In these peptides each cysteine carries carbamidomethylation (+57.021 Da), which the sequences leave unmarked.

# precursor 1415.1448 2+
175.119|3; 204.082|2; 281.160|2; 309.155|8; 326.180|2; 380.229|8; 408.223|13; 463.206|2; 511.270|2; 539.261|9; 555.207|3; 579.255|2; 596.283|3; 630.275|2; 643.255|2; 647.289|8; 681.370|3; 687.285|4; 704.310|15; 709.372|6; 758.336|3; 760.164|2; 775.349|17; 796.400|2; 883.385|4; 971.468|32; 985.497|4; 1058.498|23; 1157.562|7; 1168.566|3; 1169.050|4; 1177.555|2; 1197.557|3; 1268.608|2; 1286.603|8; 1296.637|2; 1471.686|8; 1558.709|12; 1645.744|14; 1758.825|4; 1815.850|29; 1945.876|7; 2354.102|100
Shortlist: none found
Precursor neutral mass: 2828.275 Da

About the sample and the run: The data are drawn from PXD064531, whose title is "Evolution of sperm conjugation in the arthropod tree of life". Recorded for this sample: organism: Cuerna striata; material: spermatostyles (pooled from several males); extract: SDS-PAGE gel slice, in-gel tryptic digest; fraction: gel slice 2. The enzyme used for digestion was trypsin. Instrument for these spectra: Orbitrap Fusion Lumos.